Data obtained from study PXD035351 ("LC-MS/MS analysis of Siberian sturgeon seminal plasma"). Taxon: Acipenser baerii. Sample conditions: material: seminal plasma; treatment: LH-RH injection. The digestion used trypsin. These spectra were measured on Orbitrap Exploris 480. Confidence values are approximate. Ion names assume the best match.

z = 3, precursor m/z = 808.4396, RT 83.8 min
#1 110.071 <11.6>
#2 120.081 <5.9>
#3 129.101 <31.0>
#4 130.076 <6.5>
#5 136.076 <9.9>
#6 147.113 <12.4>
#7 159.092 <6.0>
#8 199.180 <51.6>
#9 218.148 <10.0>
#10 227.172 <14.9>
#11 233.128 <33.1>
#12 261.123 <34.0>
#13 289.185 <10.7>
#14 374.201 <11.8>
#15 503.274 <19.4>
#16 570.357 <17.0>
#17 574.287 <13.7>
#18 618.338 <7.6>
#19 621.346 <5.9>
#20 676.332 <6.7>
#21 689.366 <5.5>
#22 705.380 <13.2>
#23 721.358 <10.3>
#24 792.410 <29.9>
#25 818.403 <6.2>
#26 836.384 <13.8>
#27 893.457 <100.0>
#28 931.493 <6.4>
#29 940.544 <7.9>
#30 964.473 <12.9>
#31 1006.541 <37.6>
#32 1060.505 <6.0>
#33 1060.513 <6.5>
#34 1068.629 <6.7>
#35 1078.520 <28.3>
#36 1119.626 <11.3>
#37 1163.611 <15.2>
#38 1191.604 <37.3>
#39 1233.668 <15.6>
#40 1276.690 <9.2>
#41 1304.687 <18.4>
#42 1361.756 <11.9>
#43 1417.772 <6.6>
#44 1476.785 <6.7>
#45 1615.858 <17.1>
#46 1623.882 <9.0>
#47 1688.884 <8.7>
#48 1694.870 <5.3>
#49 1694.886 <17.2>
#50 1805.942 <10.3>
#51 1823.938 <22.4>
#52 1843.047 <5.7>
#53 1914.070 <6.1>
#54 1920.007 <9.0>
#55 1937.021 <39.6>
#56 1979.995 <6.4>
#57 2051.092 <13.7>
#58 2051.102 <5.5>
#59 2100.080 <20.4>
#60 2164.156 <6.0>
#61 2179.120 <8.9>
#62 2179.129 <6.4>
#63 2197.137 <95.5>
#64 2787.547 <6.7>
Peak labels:
120.081 → F immonium
129.101 → y1-H2O
136.076 → Y immonium
147.113 → y1
199.180 → a2
218.148 → y2
227.172 → b2
233.128 → internal-PY-CO
261.123 → internal-PY
289.185 → y3
574.287 → internal-PYLEA
618.338 → y6
705.380 → y7
721.358 → internal-PYLEAF
792.410 → y8
893.457 → y9
1006.541 → y10
1119.626 → y11
1233.668 → y12
1276.690 → a11
1304.687 → b11
1361.756 → y13
1417.772 → b12
1476.785 → y14
1694.886 → y16
1805.942 → b16
1823.938 → y17
1920.007 → y18-NH3
1937.021 → y18
2100.080 → y19
2179.129 → y20-H2O
2197.137 → y20
Candidate: LIPYLEAFDKNLITSSDTLAAK
P(correct): 99%
Modified residues: none
Calculated monoisotopic mass: 2422.2995 Da
Error: -1.1 ppm
Explained intensity: 68%
Bonds covered: 17 of 21
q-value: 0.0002
Measured neutral mass: 2422.297 Da
Order taken from the database: A7-F8, D17-L19